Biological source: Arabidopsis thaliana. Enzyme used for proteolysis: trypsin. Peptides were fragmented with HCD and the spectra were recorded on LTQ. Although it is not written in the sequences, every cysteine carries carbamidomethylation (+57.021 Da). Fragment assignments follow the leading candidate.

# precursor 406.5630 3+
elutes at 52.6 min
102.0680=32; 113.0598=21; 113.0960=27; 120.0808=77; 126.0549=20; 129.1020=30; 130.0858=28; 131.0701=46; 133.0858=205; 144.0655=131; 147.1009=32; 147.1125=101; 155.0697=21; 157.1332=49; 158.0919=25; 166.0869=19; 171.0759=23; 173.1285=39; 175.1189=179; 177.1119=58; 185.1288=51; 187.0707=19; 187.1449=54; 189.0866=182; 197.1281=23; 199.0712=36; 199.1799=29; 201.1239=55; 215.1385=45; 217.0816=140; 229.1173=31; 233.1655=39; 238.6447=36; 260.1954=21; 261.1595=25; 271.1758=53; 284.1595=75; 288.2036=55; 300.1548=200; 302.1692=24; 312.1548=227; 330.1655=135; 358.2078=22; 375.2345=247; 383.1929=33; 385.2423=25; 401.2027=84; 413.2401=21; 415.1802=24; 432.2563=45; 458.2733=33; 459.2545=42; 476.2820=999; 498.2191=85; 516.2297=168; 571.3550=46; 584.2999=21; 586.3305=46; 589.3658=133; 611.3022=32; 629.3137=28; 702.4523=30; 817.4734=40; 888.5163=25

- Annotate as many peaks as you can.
  175.1189 -> y1 +R; 288.2036 -> y2 +I; 375.2345 -> y3 +S; 476.2820 -> y4 +T; 238.6447 -> y4++; 589.3658 -> y5 +I; 702.4523 -> y6 +I; 817.4734 -> y7 +D; 888.5163 -> y8 +A; 217.0816 -> b2 +DT; 330.1655 -> b3 +I; 401.2027 -> b4 +A; 516.2297 -> b5 +D; 629.3137 -> b6 +I; 158.0919 -> y1-NH3; 271.1758 -> y2-NH3; 358.2078 -> y3-NH3; 458.2733 -> y4-H2O; 459.2545 -> y4-NH3; 571.3550 -> y5-H2O; 199.0712 -> b2-H2O; 312.1548 -> b3-H2O; 383.1929 -> b4-H2O; 498.2191 -> b5-H2O; 611.3022 -> b6-H2O; 189.0866 -> a2; 302.1692 -> a3; 157.1332 -> internal IA-CO; 173.1285 -> internal SI-CO; 185.1288 -> internal IA; 187.0707 -> internal AD; 187.1449 -> internal TI-CO; 197.1281 -> internal TI-H2O; 201.1239 -> internal SI; 215.1385 -> internal TI; 229.1173 -> internal DI; 300.1548 -> internal IAD; 413.2401 -> internal IADI

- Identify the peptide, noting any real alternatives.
  DTIADIITSIR
P(correct): 99%

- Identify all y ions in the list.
  y1, y2, y3, y4, y5, y6, y7 and y8.